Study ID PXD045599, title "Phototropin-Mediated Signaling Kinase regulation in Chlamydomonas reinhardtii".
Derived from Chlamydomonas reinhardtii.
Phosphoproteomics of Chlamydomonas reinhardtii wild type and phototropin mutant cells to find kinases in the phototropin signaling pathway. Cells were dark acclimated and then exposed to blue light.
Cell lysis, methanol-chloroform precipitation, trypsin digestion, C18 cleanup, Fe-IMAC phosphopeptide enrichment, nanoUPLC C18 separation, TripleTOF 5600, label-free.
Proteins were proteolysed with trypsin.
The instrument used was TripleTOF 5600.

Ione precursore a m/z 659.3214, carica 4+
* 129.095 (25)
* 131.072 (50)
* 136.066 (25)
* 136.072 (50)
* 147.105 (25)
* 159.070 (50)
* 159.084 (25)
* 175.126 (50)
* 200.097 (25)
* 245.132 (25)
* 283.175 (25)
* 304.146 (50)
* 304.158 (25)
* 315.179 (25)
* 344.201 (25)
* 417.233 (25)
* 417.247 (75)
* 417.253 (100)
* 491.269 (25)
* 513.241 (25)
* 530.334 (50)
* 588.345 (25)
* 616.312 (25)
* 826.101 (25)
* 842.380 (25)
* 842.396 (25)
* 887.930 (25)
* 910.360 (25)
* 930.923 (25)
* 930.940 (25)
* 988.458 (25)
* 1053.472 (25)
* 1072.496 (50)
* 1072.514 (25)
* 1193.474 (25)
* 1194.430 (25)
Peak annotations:
y3: 417.247
y4: 530.334
y17++: 1072.496
y2: 304.158
b4: 344.201
b5: 491.269
b15++: 842.380
y15++: 930.923
Peptide: SAGKFPWSGTDRDYDYEELLER (0.90)
Mods: none | Molecular formula: C117H168N30O40 | Monoisotopic mass: 2633.2034 Da | Precursor error: +20.1 ppm | Intensity explained: 25% | Protein match: Eukaryotic translation initiation factor 2 subunit beta (CHLRE_12g531550v5, A0A2K3D4U8) | Protein's organism: Chlamydomonas reinhardtii | Precursor neutral mass: 2633.256 Da | Residues whose order the peaks leave open: S1-K4, P6-W7, S8-D15, Y16-E18, E21-R22